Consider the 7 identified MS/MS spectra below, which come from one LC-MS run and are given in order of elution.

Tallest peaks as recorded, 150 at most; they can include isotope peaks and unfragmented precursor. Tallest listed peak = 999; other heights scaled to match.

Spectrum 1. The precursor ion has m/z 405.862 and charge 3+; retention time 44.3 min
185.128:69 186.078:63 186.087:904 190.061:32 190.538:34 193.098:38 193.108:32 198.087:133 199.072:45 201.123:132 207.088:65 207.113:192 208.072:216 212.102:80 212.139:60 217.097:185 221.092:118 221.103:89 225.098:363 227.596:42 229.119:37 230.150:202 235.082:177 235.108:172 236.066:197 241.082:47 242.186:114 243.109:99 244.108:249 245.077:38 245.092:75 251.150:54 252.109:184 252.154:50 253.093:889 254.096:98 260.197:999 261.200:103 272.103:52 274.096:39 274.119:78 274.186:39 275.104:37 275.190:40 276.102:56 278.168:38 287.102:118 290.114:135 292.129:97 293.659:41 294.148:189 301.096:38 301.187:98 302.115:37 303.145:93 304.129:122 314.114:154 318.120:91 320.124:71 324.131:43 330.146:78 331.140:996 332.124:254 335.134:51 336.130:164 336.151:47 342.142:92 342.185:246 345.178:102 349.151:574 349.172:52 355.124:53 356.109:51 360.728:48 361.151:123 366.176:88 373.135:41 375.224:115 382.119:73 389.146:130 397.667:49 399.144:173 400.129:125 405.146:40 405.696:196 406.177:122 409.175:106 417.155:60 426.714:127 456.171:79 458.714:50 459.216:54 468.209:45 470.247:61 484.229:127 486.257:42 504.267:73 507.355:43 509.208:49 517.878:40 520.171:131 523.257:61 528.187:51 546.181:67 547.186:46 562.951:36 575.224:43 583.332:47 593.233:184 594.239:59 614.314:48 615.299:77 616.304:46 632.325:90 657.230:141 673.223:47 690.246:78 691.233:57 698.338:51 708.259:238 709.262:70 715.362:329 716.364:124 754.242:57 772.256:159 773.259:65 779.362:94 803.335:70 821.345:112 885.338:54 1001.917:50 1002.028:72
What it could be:
1. AIDHM(+15.99)QEDLK (probable)
Formula: C50H82N14O19S; Intensity explained: 16%; Source protein: Transcriptional regulator (CT1571, Q8KC55)
Assigned peaks:
185.128 → b2
242.186 → y2-H2O
260.197 → y2
261.200 → y2 isotope
375.224 → y3
426.714 → y7-CH4SO++
458.714 → y7++
459.216 → y7++ isotope
486.257 → y4-H2O
504.267 → y4
614.314 → y5-H2O
615.299 → y5-NH3
616.304 → y5-NH3 isotope
632.325 → y5
715.362 → y6-CH4SO
716.364 → y6-CH4SO isotope
779.362 → y6

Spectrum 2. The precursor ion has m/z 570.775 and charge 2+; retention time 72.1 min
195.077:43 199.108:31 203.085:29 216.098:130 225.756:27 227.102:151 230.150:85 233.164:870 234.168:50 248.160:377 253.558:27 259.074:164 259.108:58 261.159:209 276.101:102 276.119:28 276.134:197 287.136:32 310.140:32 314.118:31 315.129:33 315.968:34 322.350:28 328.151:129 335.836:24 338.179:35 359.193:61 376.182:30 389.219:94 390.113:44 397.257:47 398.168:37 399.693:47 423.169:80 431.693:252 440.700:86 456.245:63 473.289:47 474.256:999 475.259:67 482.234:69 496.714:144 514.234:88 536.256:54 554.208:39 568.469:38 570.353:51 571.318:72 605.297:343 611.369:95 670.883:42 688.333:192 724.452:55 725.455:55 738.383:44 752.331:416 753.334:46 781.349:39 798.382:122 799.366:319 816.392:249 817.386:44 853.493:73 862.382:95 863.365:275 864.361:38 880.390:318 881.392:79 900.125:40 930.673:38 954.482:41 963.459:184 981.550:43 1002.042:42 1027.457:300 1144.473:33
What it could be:
1. IFQM(+15.99)MPETK (confident)
Formula: C50H81N11O15S2; Intensity explained: 74%; Source protein: Outer membrane protein OmpH (ompH, Q8KFR8)
Assigned peaks:
199.108 → int(PE-CO)
227.102 → int(PE)
230.150 → y2-H2O
233.164 → a2
234.168 → a2 isotope
248.160 → y2
261.159 → b2
276.101 → int(QM(+15.99))
276.134 → int(FQ)
310.140 → int(PET-H2O)
328.151 → int(PET)
359.193 → y3-H2O
389.219 → b3
423.169 → int(FQM(+15.99))
431.693 → y7-H2O++
440.700 → y7++
456.245 → y4-H2O
474.256 → y4
475.259 → y4 isotope
482.234 → y8-CH4SO++
514.234 → y8++
536.256 → b4
554.208 → int(FQM(+15.99)M)
605.297 → y5
688.333 → y6-CH4SO
752.331 → y6
753.334 → y6 isotope
816.392 → y7-CH4SO
862.382 → y7-H2O
863.365 → y7-NH3
864.361 → y7-NH3 isotope
880.390 → y7
881.392 → y7 isotope
963.459 → y8-CH4SO
1027.457 → y8

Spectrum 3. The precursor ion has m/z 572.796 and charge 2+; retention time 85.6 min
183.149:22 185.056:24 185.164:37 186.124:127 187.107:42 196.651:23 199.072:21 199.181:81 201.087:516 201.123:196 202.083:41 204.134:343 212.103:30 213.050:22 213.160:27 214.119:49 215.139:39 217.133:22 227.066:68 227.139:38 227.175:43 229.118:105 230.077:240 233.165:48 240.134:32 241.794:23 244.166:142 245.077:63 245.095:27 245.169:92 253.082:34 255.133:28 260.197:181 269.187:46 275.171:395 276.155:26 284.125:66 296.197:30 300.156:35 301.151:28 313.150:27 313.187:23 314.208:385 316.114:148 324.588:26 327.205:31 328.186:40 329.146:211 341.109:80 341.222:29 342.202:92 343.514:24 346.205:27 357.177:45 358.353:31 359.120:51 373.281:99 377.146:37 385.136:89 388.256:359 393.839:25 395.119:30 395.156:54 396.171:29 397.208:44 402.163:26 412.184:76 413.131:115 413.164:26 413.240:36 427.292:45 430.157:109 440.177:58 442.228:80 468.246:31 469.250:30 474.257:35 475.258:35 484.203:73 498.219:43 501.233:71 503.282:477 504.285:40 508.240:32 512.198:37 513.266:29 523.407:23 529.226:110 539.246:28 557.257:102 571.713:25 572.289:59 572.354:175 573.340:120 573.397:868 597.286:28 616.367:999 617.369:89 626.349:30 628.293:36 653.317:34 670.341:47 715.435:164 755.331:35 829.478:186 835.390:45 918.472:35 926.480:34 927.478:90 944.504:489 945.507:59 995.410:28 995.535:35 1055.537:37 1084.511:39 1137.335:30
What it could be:
1. AEDNVIDLAGK (confident)
Formula: C48H81N13O19; Intensity explained: 59%; Source protein: Dihydroorotase (pyrC, Q8KDK5)
Assigned peaks:
185.164 → int(VI-CO)
186.124 → y2-H2O
187.107 → y2-NH3
201.087 → b2
201.123 → int(ID-CO)
202.083 → int(DN-CO)
204.134 → y2
213.160 → int(VI)
214.119 → int(NV)
227.066 → int(ED-H2O)
229.118 → int(ID)
230.077 → int(DN)
245.077 → int(ED)
275.171 → y3
300.156 → int(DLA)
316.114 → b3
327.205 → int(NVI)
328.186 → int(VID)
329.146 → int(DNV)
341.109 → int(EDN-H2O)
342.202 → int(IDL)
357.177 → int(DLAG)
359.120 → int(EDN)
388.256 → y4
402.163 → a4
413.131 → b4-NH3
413.240 → int(IDLA)
430.157 → b4
442.228 → int(DNVI)
501.233 → a5
503.282 → y5
504.285 → y5 isotope
512.198 → b5-NH3
529.226 → b5
616.367 → y6
617.369 → y6 isotope
715.435 → y7
829.478 → y8
927.478 → y9-NH3
944.504 → y9
945.507 → y9 isotope
1055.537 → y10-H2O

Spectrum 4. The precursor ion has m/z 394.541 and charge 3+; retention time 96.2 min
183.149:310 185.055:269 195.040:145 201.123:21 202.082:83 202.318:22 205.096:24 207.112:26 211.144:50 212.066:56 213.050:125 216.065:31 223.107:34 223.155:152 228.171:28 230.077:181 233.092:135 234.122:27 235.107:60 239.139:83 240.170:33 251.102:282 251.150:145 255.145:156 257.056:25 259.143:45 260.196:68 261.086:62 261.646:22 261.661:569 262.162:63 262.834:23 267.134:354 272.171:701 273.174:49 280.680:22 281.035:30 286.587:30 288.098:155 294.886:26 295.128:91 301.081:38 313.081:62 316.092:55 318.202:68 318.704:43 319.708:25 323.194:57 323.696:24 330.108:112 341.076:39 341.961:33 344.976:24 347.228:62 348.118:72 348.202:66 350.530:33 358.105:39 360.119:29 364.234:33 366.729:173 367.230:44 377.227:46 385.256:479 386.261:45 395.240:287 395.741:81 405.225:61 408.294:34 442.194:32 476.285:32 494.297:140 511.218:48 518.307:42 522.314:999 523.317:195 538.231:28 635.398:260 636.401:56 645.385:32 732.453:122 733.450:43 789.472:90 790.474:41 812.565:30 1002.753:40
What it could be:
1. DNYGPIHIPR (confident)
Formula: C53H80N16O15; Intensity explained: 59%; Source protein: Signal peptidase I (lepB, Q8KCH1)
Assigned peaks:
183.149 → int(PI-CO)
202.082 → a2
211.144 → int(PI)
212.066 → b2-H2O
213.050 → b2-NH3
223.155 → int(IH-CO)
230.077 → b2
251.150 → int(IH)
255.145 → y2-NH3
261.661 → y4++
262.162 → y4++ isotope
272.171 → y2
273.174 → y2 isotope
318.202 → y5++
318.704 → y5++ isotope
348.202 → int(PIH)
364.234 → int(IHI)
366.729 → y6++
367.230 → y6++ isotope
385.256 → y3
386.261 → y3 isotope
405.225 → int(GPIH)
522.314 → y4
523.317 → y4 isotope
635.398 → y5
636.401 → y5 isotope
732.453 → y6
733.450 → y6 isotope
789.472 → y7
790.474 → y7 isotope

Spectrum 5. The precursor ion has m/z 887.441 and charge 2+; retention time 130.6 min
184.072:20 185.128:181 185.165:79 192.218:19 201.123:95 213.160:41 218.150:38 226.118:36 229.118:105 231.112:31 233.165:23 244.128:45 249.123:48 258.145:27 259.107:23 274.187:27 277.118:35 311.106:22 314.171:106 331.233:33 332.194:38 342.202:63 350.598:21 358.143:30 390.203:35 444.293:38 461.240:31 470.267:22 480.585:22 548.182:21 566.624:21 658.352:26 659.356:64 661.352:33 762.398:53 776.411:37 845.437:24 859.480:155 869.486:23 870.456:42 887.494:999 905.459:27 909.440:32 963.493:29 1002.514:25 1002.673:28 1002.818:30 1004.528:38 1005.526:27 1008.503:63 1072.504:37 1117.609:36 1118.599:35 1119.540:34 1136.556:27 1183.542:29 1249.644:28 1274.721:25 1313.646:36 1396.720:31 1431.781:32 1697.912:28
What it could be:
1. ALEFLQYM(+15.99)TTNDLAK (confident)
Formula: C79H124N18O26S; Intensity explained: 26%; Source protein: Aminomethyltransferase (gcvT, Q8KBJ9)
Assigned peaks:
185.128 → b2
201.123 → y2-NH3
218.150 → y2
314.171 → b3
331.233 → y3
390.203 → int(LEF)
461.240 → b4
661.352 → y6
762.398 → y7
845.437 → y8-CH4SO
909.440 → y8
1008.503 → y9-CH4SO
1072.504 → y9
1136.556 → y10-CH4SO
1183.542 → y10-NH3
1249.644 → y11-CH4SO
1313.646 → y11
1396.720 → y12-CH4SO

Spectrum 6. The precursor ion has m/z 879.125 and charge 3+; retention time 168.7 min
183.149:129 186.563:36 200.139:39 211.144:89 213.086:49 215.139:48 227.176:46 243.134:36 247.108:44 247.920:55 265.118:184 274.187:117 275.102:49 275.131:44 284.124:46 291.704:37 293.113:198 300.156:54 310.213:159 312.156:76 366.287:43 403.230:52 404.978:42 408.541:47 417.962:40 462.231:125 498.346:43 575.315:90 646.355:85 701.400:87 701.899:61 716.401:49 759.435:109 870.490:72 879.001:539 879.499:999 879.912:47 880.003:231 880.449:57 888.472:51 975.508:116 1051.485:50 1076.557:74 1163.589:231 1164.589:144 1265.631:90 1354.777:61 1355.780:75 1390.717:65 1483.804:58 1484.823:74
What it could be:
1. EYIPIVIGGM(+15.99)GVNISTSELALSAER (probable)
Formula: C115H191N29O39S; Intensity explained: 36%; Source protein: Uncharacterized protein (CT0398, Q8KFC9)
Assigned peaks:
183.149 → int(IP-CO)
211.144 → int(IP)
215.139 → int(EL-CO)
243.134 → int(EL)
265.118 → a2
275.102 → b2-H2O
293.113 → b2
310.213 → int(PIV)
462.231 → y4
575.315 → y5
646.355 → y6
759.435 → y7
888.472 → y8
975.508 → y9
1076.557 → y10
1163.589 → y11
1164.589 → y11 isotope
1390.717 → y13

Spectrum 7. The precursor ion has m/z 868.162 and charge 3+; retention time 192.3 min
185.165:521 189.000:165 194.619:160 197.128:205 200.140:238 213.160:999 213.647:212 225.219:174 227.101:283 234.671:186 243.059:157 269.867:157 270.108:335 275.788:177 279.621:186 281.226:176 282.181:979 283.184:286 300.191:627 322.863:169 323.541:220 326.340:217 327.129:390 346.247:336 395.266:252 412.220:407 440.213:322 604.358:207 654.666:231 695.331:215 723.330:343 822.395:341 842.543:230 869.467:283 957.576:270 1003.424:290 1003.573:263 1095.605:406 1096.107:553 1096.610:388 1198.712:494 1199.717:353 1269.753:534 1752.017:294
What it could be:
1. IVSIPGDGIGPEVVAGALDVLNAVAKK (probable)
Formula: C117H200N30O36; Intensity explained: 62%; Source protein: 3-isopropylmalate dehydrogenase (leuB, P59028)
Assigned peaks:
185.165 → a2
200.140 → int(AK)
213.160 → b2
227.101 → int(PE)
270.108 → int(PGD)
282.181 → b3-H2O
283.184 → b3-H2O isotope
300.191 → b3
327.129 → int(PGDG)
346.247 → y3
395.266 → b4-H2O
440.213 → int(PGDGI)
842.543 → y8
957.576 → y9
1095.605 → y23++
1096.107 → y23++ isotope
1096.610 → y23++ 2nd isotope
1198.712 → y12
1199.717 → y12 isotope
1269.753 → y13

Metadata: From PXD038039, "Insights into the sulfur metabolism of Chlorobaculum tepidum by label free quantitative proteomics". The material is from Chlorobaculum tepidum TLS. Sample details: material: whole cell lysate; time: 40 hours post incubation. Enzyme: trypsin. Tandem mass spectra were obtained by HCD.